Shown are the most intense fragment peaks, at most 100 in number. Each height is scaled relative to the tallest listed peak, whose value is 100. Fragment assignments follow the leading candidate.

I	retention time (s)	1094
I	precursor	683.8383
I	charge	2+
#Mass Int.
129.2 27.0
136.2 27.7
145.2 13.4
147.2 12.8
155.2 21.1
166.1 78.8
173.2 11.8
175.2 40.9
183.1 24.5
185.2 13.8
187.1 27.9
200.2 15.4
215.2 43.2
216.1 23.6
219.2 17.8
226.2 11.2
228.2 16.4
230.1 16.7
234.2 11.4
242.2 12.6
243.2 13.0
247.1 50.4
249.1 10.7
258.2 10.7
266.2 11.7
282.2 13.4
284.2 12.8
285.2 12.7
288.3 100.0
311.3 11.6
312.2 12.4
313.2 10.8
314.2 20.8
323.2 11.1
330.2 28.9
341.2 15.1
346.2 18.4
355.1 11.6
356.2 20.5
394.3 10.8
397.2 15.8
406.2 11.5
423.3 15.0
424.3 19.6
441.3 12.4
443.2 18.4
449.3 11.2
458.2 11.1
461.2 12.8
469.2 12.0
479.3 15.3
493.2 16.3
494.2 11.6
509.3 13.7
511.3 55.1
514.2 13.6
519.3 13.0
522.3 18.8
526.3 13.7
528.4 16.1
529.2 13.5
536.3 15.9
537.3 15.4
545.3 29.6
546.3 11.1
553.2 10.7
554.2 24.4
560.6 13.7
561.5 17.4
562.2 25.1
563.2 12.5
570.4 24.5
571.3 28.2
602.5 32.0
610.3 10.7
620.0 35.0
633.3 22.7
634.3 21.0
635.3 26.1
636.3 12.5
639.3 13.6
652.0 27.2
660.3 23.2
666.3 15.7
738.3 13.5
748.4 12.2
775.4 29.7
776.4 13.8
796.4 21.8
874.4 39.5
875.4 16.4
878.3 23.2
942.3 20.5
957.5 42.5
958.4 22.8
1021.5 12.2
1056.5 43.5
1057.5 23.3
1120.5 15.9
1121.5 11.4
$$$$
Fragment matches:
175.2,y1
288.3,y2
545.3,y4
660.3,y5
775.4,y6
874.4,y7
1021.5,y8
511.3,y8^2
1120.5,y9
247.1,b2
346.2,b3
493.2,b4
219.2,a2
546.3,y4 M+1
776.4,y6 M+1
875.4,y7 M+1
1121.5,y9 M+1
Proposed sequence: VM(+15.99)VM(+15.99)VDDKELR
Match probability: 0.99
Modifications: oxidation on M2 and oxidation on M4; Molecular formula: C56H99N15O20S2; Calculated monoisotopic mass: 1365.6632 Da; Share of listed intensity explained: 25%; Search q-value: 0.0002; Protein: Glycine--tRNA ligase beta subunit (glyS, P67031); Neutral mass: 1365.662 Da

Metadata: In terms of species, the sample is from Escherichia coli. Recorded for this sample: material: cell pellet; medium: Mueller-Hinton II broth; time: overnight culture. Proteins were digested with trypsin. Spectra from Orbitrap Fusion Lumos, fragmentation method HCD. Fragment m/z values are accurate only to about 0.5.